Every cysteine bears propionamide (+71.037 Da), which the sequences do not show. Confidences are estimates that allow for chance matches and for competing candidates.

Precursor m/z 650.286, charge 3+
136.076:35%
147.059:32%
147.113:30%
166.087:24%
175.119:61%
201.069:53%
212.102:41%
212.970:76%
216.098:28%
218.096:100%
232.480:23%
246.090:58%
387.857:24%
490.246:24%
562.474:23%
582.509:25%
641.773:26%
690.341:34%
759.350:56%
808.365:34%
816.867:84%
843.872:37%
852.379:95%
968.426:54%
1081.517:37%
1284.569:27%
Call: ACADGGANHLYDVTEGER
Probability: 0.90
Formula: C79H121N25O31S; Calculated monoisotopic mass: 1947.8381 Da; Bond coverage: 7 of 17; Protein match: Thiamine pyrophosphokinase 1 (TPK1, Q5E9T4); Location: 43-60; Organism: Bos taurus; Residues the ladder does not order: A1-C2, G5-H9, Y11-D12, V13-E17
Annotation: 136.076 [imm. Y]; 175.119 [y1+]; 218.096 [a2+]; 246.090 [b2+]; 690.341 [y6+]; 759.350 [y14++]; 816.867 [y15++]; 843.872 [y16-NH3++]; 852.379 [y16++]; 968.426 [y8+]; 1081.517 [y9+]

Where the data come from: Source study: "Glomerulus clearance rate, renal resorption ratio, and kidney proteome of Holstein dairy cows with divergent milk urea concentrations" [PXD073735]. The sample under study is from Bos taurus. Experimental condition: strain: German Holstein; material: kidney cortex and medulla; medium: total mixed ration, 15% crude protein. Protease for the digest: trypsin. MS/MS acquired on Q Exactive HF.